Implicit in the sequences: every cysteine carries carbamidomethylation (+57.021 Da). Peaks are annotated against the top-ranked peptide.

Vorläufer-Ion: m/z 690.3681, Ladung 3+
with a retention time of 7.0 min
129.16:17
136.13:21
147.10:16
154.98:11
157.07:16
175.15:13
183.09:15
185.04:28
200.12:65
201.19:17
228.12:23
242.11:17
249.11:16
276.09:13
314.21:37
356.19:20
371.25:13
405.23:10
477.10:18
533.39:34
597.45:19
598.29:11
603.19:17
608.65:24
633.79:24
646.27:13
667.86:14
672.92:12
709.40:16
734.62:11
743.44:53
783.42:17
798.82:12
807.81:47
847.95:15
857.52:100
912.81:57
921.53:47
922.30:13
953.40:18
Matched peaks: 175.15 is y_1 +R, 709.40 is y_5, 533.39 is y_8++ +LKD, 597.45 is y_9++ +Q, 743.44 is y_11++ +YE, 807.81 is y_12++ +E, 857.52 is y_13++ +V, 921.53 is y_14++ +Q, 228.12 is b_2 +NL, 356.19 is b_3 +Q, 157.07 is y_1-H2O, 314.21 is y_2-NH3, 734.62 is y_11-H2O++, 200.12 is a_2, 136.13 is imm Y
Proposed peptides:
- NLQVEYEQLKDQHLRR, probability 99%
Monoisotopic mass: 2068.0814 Da
Error: +0.5 ppm
Order not shown by the fragments: N1-L2, Y6-E7, L9-D11, Q12-R15

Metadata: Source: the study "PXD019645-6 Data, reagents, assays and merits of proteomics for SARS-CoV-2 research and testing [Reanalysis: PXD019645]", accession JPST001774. The protease here was trypsin. Measurements were performed with Orbitrap Fusion Lumos as the instrument. Expect fragment mass errors of up to 0.5 m/z.